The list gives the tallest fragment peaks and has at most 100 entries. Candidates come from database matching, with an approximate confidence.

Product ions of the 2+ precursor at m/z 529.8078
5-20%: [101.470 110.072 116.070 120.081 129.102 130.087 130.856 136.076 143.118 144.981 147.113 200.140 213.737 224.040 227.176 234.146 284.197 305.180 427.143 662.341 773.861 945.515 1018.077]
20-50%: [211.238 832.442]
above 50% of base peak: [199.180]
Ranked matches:
#1 IIGLLDEASK | 0.99
PTMs: none
Precursor error: -0.8 ppm
Explained intensity: 64%
Cleavages seen: 7 of 9
Protein: Uncharacterized HTH-type transcriptional regulator YusT (yusT, O32186)
Position in protein: 71-80
Measured neutral mass: 1057.601 Da
Residues the ladder does not order: L5-E7
Peaks accounted for:
y1 147.113
y2 234.146
y3 305.180
y6 662.341
y8 832.442
y9 945.515
b2 227.176
b3 284.197
y1-H2O 129.102
y1-NH3 130.087
a2 199.180

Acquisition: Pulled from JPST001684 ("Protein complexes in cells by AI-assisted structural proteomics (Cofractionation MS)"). The material is from Bacillus subtilis subsp. subtilis str. 168. B. subtilis 168 cells crosslinked in cell with DSSO or untreated, lysed, native size-exclusion co-fractionation, trypsin digestion, C18 cleanup; label-free LC-MS/MS on Q Exactive HF with Ultimate 3000, 90 min gradient; MaxQuant peak lists. Experimental condition: strain: 168. Digested with trypsin.